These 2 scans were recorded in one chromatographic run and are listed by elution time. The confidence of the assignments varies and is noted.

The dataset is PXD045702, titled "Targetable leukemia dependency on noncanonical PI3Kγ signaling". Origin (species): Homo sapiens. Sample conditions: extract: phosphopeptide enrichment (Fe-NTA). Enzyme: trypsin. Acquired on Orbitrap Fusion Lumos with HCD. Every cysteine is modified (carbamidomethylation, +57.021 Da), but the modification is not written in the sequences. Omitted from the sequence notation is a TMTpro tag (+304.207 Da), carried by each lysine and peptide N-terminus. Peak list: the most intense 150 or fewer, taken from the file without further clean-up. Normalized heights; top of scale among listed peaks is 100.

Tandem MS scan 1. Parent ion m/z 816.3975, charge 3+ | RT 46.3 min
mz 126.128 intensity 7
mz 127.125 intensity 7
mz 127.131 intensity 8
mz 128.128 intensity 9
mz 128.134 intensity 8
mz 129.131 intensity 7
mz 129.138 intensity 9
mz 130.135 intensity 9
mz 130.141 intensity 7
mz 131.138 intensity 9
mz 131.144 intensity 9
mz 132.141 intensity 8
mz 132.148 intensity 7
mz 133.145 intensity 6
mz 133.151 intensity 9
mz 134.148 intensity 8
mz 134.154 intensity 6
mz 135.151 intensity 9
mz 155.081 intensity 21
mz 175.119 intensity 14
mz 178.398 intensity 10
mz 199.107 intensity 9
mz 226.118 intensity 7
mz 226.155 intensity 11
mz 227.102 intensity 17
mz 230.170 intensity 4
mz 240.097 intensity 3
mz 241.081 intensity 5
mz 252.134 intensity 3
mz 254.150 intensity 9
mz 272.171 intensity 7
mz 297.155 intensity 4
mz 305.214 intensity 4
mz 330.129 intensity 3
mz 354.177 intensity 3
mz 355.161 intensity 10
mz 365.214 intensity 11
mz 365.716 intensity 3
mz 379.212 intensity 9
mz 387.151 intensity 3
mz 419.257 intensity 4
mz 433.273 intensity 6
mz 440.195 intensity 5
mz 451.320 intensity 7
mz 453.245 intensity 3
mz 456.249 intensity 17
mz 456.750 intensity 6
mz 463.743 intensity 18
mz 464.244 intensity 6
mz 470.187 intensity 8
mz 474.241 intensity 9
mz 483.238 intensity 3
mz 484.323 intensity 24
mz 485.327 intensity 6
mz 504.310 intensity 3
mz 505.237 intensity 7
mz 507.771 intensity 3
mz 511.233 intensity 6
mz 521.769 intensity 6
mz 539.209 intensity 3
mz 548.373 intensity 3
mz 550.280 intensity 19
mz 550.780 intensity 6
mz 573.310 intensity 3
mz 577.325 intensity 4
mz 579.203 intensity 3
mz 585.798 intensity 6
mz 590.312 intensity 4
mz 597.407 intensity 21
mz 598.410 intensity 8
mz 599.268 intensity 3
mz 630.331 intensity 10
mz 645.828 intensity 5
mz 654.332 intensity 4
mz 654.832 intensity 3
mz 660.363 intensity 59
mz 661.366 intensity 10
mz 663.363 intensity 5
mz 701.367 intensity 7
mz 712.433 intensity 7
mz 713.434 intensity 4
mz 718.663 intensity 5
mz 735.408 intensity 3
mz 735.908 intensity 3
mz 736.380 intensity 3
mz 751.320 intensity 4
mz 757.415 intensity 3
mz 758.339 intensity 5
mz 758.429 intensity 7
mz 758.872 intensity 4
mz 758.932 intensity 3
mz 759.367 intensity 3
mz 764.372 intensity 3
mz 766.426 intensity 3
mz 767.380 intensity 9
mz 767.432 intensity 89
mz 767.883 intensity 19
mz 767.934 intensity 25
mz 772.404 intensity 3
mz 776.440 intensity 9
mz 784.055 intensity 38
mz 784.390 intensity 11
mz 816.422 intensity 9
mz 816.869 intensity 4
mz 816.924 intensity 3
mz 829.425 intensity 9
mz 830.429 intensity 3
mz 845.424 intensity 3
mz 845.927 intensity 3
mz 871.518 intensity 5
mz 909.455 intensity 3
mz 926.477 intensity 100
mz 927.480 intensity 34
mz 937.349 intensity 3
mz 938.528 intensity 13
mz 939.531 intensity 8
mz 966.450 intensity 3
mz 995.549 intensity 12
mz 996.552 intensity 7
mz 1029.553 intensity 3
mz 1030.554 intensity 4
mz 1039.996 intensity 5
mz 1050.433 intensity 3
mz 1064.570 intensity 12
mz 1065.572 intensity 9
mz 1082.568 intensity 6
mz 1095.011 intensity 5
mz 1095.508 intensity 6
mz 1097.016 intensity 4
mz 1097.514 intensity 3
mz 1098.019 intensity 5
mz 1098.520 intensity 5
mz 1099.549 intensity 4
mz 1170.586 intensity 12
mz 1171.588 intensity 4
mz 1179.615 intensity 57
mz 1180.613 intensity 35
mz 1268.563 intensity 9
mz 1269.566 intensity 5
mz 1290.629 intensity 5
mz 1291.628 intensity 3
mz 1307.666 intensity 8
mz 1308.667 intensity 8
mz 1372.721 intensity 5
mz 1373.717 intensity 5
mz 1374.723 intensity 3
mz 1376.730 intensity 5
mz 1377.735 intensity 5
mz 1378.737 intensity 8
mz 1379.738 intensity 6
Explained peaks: [(175.119, "y_1+ +R"), (474.241, "y_6+"), (573.310, "y_7+ +V"), (630.331, "y_8+ +G"), (701.367, "y_9+ +A"), (772.404, "y_10+ +A"), (829.425, "y_11+ +G"), (926.477, "y_12+ +P"), (463.743, "y_12++"), (1082.568, "y_14+ +GV"), (1179.615, "y_15+ +P"), (590.312, "y_15++"), (845.424, "y_21++"), (433.273, "b_1+ +Q"), (577.325, "b_3+ +SG"), (758.339, "b_4+ +T[Phospho]"), (1268.563, "b_10+"), (909.455, "y_12-NH3+"), (645.828, "y_17-NH3++"), (660.363, "b_4-H3PO4+"), (757.415, "b_5-H3PO4+"), (1099.549, "b_9-H3PO4+"), (1170.586, "b_10-H3PO4+"), (226.118, "internal GAP"), (252.134, "internal PPG"), (254.150, "internal PGV"), (297.155, "internal PGAA"), (354.177, "internal PGAAG"), (440.195, "internal PPGMG"), (453.245, "internal PGAAGV"), (511.233, "internal PPGMGA"), (305.214, "intact tag"), (126.128, "reporter"), (127.125, "reporter"), (127.131, "reporter"), (128.128, "reporter"), (128.134, "reporter"), (129.131, "reporter"), (129.138, "reporter"), (130.135, "reporter"), (130.141, "reporter"), (131.138, "reporter"), (131.144, "reporter"), (132.141, "reporter"), (132.148, "reporter"), (133.145, "reporter"), (133.151, "reporter"), (134.148, "reporter"), (134.154, "reporter"), (135.151, "reporter"), (464.244, "y_12++ 13C"), (661.366, "b_4-H3PO4+ 13C"), (830.429, "y_11+ 13C"), (845.927, "y_21++ 13C"), (927.480, "y_12+ 13C"), (1171.588, "b_10-H3PO4+ 13C"), (1180.613, "y_15+ 13C"), (1269.566, "b_10+ 13C")]
Call: QSGT[Phospho]PPGMGAPGVPGAAGVGGAGGR (95%)

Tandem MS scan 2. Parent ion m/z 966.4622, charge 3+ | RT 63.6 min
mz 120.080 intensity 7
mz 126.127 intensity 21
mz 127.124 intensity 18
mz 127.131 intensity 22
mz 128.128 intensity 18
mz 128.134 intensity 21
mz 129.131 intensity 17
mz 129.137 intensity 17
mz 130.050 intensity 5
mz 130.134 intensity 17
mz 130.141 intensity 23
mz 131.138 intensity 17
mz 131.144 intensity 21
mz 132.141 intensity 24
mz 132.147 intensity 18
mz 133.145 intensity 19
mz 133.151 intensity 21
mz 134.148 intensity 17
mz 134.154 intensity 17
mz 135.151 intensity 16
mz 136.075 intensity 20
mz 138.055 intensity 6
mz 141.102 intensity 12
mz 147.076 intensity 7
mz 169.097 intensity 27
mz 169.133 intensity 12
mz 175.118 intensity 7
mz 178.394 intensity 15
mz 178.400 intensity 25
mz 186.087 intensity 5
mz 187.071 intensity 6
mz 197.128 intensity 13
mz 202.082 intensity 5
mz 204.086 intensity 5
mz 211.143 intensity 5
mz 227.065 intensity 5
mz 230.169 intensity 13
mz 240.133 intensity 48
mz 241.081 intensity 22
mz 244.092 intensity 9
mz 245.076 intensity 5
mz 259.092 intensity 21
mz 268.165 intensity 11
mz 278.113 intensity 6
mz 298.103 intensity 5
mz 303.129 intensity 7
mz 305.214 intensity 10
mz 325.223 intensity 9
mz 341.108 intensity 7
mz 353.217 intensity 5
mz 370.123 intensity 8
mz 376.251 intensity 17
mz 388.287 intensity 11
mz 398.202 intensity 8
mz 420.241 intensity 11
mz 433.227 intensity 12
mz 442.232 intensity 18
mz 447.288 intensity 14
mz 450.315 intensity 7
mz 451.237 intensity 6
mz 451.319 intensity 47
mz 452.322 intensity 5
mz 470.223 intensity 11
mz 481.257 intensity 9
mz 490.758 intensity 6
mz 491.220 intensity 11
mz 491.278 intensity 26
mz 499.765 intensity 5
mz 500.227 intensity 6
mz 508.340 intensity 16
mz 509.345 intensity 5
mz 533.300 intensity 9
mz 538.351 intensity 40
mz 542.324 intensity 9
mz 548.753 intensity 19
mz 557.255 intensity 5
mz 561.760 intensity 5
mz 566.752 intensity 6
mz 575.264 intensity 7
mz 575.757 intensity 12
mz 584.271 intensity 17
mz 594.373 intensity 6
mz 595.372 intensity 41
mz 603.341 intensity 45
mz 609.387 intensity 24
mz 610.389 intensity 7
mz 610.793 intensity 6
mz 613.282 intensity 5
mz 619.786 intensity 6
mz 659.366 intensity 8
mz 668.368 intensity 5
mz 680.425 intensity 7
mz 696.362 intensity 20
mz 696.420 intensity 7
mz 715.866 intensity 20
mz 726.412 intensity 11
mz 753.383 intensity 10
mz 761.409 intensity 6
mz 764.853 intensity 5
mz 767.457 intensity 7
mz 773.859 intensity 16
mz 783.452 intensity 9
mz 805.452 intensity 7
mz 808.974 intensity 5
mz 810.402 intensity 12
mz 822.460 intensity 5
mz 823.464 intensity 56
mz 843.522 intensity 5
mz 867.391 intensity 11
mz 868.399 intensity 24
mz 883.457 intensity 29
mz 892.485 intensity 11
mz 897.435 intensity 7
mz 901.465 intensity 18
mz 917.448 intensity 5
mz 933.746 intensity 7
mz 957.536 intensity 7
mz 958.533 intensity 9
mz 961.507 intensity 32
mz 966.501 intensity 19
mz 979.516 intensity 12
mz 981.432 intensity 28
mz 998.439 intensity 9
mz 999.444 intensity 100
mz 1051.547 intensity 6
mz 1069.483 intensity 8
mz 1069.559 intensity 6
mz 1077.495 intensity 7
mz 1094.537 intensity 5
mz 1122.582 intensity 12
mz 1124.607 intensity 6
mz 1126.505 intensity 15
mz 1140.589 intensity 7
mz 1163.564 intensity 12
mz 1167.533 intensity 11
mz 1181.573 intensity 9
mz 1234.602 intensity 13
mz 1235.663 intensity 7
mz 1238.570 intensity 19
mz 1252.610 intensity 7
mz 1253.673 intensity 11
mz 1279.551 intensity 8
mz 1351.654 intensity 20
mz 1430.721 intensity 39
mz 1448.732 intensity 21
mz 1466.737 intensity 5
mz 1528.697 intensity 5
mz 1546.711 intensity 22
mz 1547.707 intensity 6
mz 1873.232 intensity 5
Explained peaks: [(451.319, "y_1+ +K"), (538.351, "y_2+ +S"), (595.372, "y_3+ +G"), (726.412, "y_4+ +M"), (823.464, "y_5+ +P"), (1077.495, "y_7+ +SS[Phospho]"), (1279.551, "y_9+ +SD"), (1546.711, "y_12+ +PVA"), (773.859, "y_12++"), (376.251, "b_1+ +A"), (447.288, "b_2+ +A"), (999.444, "b_7+"), (1167.533, "b_9+ +PA"), (1238.570, "b_10+ +A"), (1351.654, "b_11+ +L"), (805.452, "y_5-H2O+"), (892.485, "y_6-H3PO4+"), (979.516, "y_7-H3PO4+"), (1094.537, "y_8-H3PO4+"), (1181.573, "y_9-H3PO4+"), (1252.610, "y_10-H3PO4+"), (1528.697, "y_12-H2O+"), (764.853, "y_12-H2O++"), (603.341, "b_4-H3PO4+"), (867.391, "b_6-H2O+"), (901.465, "b_7-H3PO4+"), (981.432, "b_7-H2O+"), (1069.559, "b_9-H3PO4+"), (1140.589, "b_10-H3PO4+"), (1253.673, "b_11-H3PO4+"), (141.102, "internal PA-CO"), (169.097, "internal PA"), (169.133, "internal PV-CO"), (197.128, "internal PV"), (202.082, "internal SN"), (211.143, "internal LP"), (240.133, "internal PAA"), (268.165, "internal PVA"), (353.217, "internal PAAL"), (470.223, "internal PVASD"), (557.255, "internal PVASDS"), (305.214, "intact tag"), (126.127, "reporter"), (127.124, "reporter"), (127.131, "reporter"), (128.128, "reporter"), (128.134, "reporter"), (129.131, "reporter"), (129.137, "reporter"), (130.134, "reporter"), (130.141, "reporter"), (131.138, "reporter"), (131.144, "reporter"), (132.141, "reporter"), (132.147, "reporter"), (133.145, "reporter"), (133.151, "reporter"), (134.148, "reporter"), (134.154, "reporter"), (135.151, "reporter"), (452.322, "y_1+ 13C"), (1547.707, "y_12+ 13C")]
Call: AASS[Phospho]PSNPAALPVASDSS[Phospho]PMGSK (80%) or AAS[Phospho]SPSNPAALPVASDSS[Phospho]PMGSK (10%) or AASS[Phospho]PSNPAALPVASDS[Phospho]SPMGSK (5%)